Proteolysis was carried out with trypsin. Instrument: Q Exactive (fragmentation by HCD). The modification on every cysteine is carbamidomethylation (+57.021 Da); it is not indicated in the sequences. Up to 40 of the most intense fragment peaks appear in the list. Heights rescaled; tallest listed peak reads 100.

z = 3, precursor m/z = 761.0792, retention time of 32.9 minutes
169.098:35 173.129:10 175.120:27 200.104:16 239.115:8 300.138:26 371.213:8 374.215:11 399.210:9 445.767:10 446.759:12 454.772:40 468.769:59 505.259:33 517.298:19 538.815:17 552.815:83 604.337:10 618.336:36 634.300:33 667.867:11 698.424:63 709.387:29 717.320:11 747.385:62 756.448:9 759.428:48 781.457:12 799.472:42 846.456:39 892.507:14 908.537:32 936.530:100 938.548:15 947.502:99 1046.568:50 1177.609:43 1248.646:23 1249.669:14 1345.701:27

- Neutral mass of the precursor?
  By the relation M = (m/z − 1.00728) × 3, M is 2280.216 Da.

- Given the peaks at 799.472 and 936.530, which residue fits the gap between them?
  Measured gap 137.058 versus residue mass 137.059: a match to histidine (H).

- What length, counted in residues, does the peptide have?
  The peptide has 21 residues.

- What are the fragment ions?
  175.12 is y1 +R, 374.22 is y4 +GAA, 505.26 is y5 +M, 634.30 is y6 +E, 747.39 is y7 +L, 846.46 is y8 +V, 947.50 is y9 +T, 1046.57 is y10 +V, 1177.61 is y11 +M, 1248.65 is y12 +A, 1345.70 is y13 +P, 698.42 is b6, 799.47 is b7 +T, 936.53 is b8 +H, 468.77 is b8 2+, 517.30 is b9 2+ +P, 552.82 is b10 2+ +A, 618.34 is b11 2+ +M, 667.87 is b12 2+ +V, 781.46 is b7-H2O, 709.39 is b13-H2O 2+, 173.13 is a2, 908.54 is a8, 169.10 is internal PA, 200.10 is internal GAA, 239.12 is internal TH, 300.14 is internal PAM, 399.21 is internal PAMV

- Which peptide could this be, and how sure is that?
    VTLRLDTHPAMVTVLEMGAAR, very high, 99%

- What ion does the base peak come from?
  At m/z 936.530 the ion is b8, which denotes the first 8 residues (VTLRLDTH), charge 1+.

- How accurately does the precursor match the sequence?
  Using the theoretical m/z of 761.0767, one obtains an error of +3.3 ppm.